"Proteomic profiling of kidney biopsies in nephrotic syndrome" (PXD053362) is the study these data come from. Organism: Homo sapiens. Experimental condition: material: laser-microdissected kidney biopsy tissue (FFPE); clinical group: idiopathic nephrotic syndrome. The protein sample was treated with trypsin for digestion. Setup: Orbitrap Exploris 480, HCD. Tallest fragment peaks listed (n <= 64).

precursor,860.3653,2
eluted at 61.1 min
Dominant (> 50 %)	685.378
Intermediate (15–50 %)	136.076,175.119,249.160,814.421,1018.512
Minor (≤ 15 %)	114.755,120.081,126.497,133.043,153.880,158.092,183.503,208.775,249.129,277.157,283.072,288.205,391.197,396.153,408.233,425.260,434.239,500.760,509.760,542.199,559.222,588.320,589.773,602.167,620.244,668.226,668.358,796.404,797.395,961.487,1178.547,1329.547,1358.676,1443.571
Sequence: YIGGC(triox)C(cam)GFEPYHIR
Confidence in the match: 90%
Modifications: trioxidation on C5 and carbamidomethylation on C6 | Chemical formula: C75H106N20O23S2 | Precursor mass error: -1.2 ppm | Cleavages seen: 11 of 13 | Neutral mass: 1718.716 Da | Order taken from the database: Y1-I2
Explained peaks: y1 (175.12) | y2 (288.21) | y3 (425.26) | y4 (588.32) | y5 (685.38) | y6 (814.42) | y7 (961.49) | y8 (1018.51) | y8++ (509.76) | y9 (1178.55) | y9++ (589.77) | y10 (1329.55) | y12 (1443.57) | b2 (277.16) | b4 (391.20) | b5 (542.20) | y1-NH3 (158.09) | y3-NH3 (408.23) | y5-NH3 (668.36) | y6-H2O (796.40) | y6-NH3 (797.40) | y8-H2O++ (500.76) | a2 (249.16) | imm F (120.08) | imm C(cam) (133.04) | imm Y (136.08)